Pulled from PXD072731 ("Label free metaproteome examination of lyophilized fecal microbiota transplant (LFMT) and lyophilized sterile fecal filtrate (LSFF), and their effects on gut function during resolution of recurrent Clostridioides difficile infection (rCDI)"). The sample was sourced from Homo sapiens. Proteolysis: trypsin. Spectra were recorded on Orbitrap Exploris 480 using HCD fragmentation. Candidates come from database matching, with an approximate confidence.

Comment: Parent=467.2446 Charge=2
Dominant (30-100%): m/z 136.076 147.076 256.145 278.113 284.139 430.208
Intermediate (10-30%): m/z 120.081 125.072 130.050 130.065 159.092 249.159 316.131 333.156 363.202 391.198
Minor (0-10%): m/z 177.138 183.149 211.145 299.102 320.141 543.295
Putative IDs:
  GGYILPWQ (0.99)
Mods: none
Chemical formula: C46H64N10O11
Monoisotopic mass: 932.4756 Da
Mass error: -1.0 ppm
Matched intensity: 85%
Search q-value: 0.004
Precursor neutral mass: 932.475 Da
Residues the ladder does not order: G1-Y3
Annotation:
147.076: y1
333.156: y2
430.208: y3
543.295: y4
278.113: b3
391.198: b4
130.050: y1-17
316.131: y2-17
363.202: a4
183.149: internal LP-28
211.145: internal LP
256.145: internal PW-28
284.139: internal PW
136.076: imm Y
159.092: imm W